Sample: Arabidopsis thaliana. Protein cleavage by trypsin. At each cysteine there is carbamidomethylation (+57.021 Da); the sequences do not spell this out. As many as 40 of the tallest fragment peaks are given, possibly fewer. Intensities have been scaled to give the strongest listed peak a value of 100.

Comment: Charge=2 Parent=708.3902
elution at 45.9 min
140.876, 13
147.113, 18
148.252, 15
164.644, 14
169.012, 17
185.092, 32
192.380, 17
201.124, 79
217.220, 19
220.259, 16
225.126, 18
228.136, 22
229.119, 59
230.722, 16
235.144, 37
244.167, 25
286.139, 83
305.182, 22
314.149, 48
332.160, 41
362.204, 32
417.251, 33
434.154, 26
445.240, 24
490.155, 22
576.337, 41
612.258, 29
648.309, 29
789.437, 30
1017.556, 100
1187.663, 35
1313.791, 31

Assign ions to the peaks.
147.113 is y1, 201.124 is a2, 228.136 is int(IN), 229.119 is b2, 286.139 is b3, 305.182 is y3, 362.204 is y4, 445.240 is y5-H2O, 576.337 is y6, 1017.556 is y10, 1187.663 is y12

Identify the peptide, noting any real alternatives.
DLGIDINVITGTGK
How sure: 0.99

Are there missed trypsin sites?
Missed cleavages: none.

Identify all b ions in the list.
b2 and b3.

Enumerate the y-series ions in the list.
y1, y3, y4, y6, y10 and y12.